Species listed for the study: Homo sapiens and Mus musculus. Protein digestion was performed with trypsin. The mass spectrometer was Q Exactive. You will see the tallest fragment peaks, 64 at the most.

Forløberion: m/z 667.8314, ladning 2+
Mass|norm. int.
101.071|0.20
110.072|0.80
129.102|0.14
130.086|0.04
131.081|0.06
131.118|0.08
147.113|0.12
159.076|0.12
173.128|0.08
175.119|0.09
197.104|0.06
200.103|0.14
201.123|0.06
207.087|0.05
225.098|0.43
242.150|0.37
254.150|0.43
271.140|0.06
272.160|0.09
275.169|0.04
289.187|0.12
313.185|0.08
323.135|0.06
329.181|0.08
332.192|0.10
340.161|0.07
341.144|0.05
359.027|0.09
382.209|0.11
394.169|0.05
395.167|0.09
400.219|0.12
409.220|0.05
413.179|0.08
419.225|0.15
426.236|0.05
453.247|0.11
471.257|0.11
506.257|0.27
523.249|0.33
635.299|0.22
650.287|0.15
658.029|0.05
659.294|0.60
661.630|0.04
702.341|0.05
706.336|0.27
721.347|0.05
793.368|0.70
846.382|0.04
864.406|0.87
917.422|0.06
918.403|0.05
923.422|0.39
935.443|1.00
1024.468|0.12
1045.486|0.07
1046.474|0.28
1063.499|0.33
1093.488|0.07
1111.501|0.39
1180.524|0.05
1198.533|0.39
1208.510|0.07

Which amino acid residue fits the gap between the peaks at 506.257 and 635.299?
Taking the difference yields 129.042, in agreement with glutamate (E), residue mass 129.043.

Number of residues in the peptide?
It contains 14 residues.

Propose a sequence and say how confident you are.
1. ASIQAASAESSGQK [near certain]

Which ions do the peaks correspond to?
935.443 (y10) | 864.406 (y9) | 793.368 (y8) | 254.150 (b3-H2O) | 242.150 (internal IQ) | 1063.499 (y11) | 523.249 (y11-H2O++) | 1046.474 (y11-NH3) | 706.336 (y7) | 506.257 (y5) | 635.299 (y6) | 101.071 (immonium Q) | 419.225 (y4) | 200.103 (internal QA) | 129.102 (y1-H2O) | 400.219 (b4) | 159.076 (b2) | 147.113 (y1) | 471.257 (b5) | 453.247 (b5-H2O) | 382.209 (b4-H2O) | 332.192 (y3) | 272.160 (b3) | 173.128 (internal SI-CO) | 313.185 (internal IQA) | 329.181 (internal SIQ) | 1045.486 (y11-H2O) | 201.123 (internal SI) | 131.081 (a2) | 271.140 (internal QAA) | 130.086 (y1-NH3) | 275.169 (y2)
Likely co-fragmented peptide: HSSTPNSSEFSR (2+, m/z 668.30): 175.119 (y1) | 225.098 (b2) | 409.220 (y3) | 413.179 (b4) | 923.422 (y8) | 1024.468 (y9) | 1111.501 (y10) | 1198.533 (y11)